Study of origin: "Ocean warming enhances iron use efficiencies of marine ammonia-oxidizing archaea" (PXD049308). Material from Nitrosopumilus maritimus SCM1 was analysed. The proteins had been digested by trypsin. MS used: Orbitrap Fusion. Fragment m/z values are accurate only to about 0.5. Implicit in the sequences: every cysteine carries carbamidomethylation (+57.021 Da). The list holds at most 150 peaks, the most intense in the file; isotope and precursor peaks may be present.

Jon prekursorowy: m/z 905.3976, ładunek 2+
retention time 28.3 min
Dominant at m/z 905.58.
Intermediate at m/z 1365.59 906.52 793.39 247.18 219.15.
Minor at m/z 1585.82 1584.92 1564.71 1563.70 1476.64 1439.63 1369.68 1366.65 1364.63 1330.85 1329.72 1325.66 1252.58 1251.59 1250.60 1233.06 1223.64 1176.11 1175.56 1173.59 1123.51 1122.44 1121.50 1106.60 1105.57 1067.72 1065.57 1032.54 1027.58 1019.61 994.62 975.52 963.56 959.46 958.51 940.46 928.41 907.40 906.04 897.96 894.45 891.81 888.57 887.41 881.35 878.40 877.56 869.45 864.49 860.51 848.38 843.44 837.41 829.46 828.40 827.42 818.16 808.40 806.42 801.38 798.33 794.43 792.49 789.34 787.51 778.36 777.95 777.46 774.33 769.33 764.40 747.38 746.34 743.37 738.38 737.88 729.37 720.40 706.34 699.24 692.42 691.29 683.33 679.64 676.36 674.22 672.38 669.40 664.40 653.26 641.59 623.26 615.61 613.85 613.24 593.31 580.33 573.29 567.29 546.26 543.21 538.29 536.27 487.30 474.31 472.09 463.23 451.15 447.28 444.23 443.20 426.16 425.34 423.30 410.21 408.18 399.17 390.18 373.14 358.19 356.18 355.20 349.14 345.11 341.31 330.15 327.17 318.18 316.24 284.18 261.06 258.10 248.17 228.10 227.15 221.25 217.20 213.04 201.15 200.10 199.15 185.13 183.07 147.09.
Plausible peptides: unknown
Neutral mass: 1808.781 Da